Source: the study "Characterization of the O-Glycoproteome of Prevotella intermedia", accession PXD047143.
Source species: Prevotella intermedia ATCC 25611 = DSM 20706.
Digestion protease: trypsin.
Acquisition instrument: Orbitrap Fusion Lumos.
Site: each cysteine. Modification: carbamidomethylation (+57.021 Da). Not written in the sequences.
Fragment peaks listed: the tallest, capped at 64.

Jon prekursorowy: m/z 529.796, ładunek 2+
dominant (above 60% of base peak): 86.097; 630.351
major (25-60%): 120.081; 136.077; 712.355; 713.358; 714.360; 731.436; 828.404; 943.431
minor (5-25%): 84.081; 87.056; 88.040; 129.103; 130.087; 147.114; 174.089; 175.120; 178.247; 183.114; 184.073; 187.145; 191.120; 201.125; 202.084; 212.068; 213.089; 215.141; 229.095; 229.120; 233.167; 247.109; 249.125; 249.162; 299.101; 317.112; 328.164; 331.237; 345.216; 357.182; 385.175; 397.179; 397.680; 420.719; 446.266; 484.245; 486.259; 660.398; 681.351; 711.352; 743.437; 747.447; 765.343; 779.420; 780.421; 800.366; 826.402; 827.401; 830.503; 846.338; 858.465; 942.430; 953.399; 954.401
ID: NNVATLDLAK [high]
PTMs: none; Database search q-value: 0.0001; Neutral mass: 1057.577 Da
Peak annotations: 147.114 = y1 +K, 331.237 = y3 +LA, 446.266 = y4 +D, 660.398 = y6 +TL, 731.436 = y7 +A, 830.503 = y8 +V, 229.095 = b2 +NN, 328.164 = b3 +V, 129.103 = y1-18, 130.087 = y1-17, 201.125 = y2-17, 212.068 = b2-17, 87.056 = a1, 84.081 = imm. K-17, 86.097 = imm. L/I, 88.040 = imm. D